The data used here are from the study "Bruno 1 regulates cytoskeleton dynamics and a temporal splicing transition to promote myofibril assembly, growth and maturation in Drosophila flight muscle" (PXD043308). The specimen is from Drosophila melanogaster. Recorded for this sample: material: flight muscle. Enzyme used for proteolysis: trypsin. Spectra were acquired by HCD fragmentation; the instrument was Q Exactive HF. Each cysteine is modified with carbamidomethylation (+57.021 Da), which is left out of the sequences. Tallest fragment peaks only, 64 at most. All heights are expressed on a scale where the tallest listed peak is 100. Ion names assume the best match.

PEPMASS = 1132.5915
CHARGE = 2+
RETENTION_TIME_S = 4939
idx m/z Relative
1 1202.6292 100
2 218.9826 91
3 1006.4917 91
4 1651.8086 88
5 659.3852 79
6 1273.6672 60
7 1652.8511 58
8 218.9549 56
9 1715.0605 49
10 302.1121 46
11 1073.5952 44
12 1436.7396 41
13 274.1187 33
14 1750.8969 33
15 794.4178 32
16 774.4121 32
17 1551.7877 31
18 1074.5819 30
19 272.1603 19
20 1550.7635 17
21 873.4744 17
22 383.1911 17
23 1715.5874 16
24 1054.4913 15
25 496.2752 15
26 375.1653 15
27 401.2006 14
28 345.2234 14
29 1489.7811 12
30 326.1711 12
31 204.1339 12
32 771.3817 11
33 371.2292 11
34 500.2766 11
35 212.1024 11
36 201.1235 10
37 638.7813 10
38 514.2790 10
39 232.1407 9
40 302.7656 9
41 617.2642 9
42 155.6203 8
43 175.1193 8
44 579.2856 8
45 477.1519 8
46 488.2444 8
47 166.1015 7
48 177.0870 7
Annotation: 175.1193 [y1 +R], 232.1407 [y2 +G], 345.2234 [y3 +L], 659.3852 [y7], 774.4121 [y8 +D], 873.4744 [y9 +V], 1073.5952 [y11 +SL], 1202.6292 [y12 +E], 1273.6672 [y13 +A], 1436.7396 [y14 +Y], 1550.7635 [y15 +N], 1651.8086 [y16 +T], 1750.8969 [y17 +V], 401.2006 [b4], 514.2790 [b5 +L], 326.1711 [b3-H2O], 383.1911 [b4-H2O], 496.2752 [b5-H2O], 201.1235 [VT internal], 272.1603 [ITG internal], 371.2292 [TGLV internal]
Possible peptides:
- EITGLVTNYAESLVDGSGILGR | confident
Formula: C98H162N26O35; Calculated monoisotopic mass: 2263.1696 Da; Error: -0.5 ppm; Intensity explained: 48%; Cleavages seen: 14 of 21; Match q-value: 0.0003; Protein: Nuclear pore complex protein Nup205 (Nup205, Q8IQV9); Protein positions: 182-203; Organism: Drosophila melanogaster; Residues the ladder does not order: E1-G4, S12-L13, G16-I19